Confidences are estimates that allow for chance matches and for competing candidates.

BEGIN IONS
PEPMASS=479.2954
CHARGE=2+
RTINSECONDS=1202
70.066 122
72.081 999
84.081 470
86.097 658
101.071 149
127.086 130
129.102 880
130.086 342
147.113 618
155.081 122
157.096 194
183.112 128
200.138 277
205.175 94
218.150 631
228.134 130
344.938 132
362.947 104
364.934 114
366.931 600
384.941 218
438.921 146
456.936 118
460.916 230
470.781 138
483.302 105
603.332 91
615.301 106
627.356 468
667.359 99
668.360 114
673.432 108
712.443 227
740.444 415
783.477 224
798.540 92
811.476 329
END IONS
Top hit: RQVVSGIAK
Conf.: 0.99
PTMs: none
Molecular formula: C41H76N14O12
Precursor mass error: -0.5 ppm
Intensity explained: 71%
Backbone bonds with an ion: 5 of 8
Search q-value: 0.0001
Protein's organism: Bacillus atrophaeus
Observed mass: 956.576 Da
Order taken from the database: R1-Q2, S5-G6
Marked peaks: {"y1 +K": 147.113, "y2 +A": 218.150, "y7": 673.432, "b4": 483.302, "b6 +SG": 627.356, "b7 +I": 740.444, "b8 +A": 811.476, "y1-H2O": 129.102, "y1-NH3": 130.086, "y2-H2O": 200.138, "y8-H2O": 783.477, "a7": 712.443, "precursor-NH3++": 470.781, "internal QV": 228.134, "imm(V)": 72.081, "imm(K-NH3)": 84.081, "imm(L/I)": 86.097, "imm(Q)": 101.071}

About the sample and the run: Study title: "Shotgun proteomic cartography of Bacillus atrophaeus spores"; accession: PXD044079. The sample under study is from Bacillus atrophaeus ATCC 9372. The peptides result from digestion with trypsin. The spectra were recorded on Q Exactive HF.